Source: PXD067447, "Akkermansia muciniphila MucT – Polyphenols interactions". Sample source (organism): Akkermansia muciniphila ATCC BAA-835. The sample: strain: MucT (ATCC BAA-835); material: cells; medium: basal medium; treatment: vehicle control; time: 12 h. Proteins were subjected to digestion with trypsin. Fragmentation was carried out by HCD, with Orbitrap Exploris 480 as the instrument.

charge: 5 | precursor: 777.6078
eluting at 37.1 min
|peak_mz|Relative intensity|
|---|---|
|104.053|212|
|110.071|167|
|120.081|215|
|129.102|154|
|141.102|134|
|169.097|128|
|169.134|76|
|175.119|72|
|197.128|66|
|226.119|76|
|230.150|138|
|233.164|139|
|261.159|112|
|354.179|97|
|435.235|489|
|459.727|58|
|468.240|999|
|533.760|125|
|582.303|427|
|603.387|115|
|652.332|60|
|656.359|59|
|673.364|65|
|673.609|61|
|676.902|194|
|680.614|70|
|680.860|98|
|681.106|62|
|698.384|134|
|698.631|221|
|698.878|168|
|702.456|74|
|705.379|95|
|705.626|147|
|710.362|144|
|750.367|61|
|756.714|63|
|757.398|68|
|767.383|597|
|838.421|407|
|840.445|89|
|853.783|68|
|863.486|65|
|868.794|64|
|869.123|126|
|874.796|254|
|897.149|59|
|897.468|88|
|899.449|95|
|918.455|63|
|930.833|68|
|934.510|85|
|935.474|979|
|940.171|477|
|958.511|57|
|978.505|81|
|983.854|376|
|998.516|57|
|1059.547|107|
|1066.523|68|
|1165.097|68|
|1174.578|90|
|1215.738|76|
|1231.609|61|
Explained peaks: 104.05 = imm. M, 110.07 = imm. H, 120.08 = imm. F, 141.10 = internal-PA-CO, 169.10 = internal-PA, 169.13 = internal-PV-CO, 175.12 = y1+, 197.13 = internal-PV, 226.12 = internal-PAG, 230.15 = internal-TK, 233.16 = a2+, 261.16 = b2+, 354.18 = internal-PAGQ, 435.24 = y3+, 459.73 = y8-NH3++, 468.24 = y8++, 533.76 = y9++, 582.30 = y4+, 603.39 = b5+, 676.90 = b12++, 702.46 = b6+, 710.36 = y5+, 767.38 = y6+, 838.42 = y7+, 874.80 = b22+++, 918.46 = y8-NH3+, 935.47 = y8+, 940.17 = b24+++, 983.85 = b25+++, 1066.52 = y9+, 1215.74 = b11+
Hits:
#1 LFTKLVEGITLHPIYNKWDEHSPVMPAGQFPYR, probability 90%
Modifications: none; Formula: C183H271N45O47S; Precursor mass error: +2.7 ppm; Share of listed intensity explained: 72%; Bond coverage: 14 of 32; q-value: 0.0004; Organism: Akkermansia muciniphila; Measured neutral mass: 3883.003 Da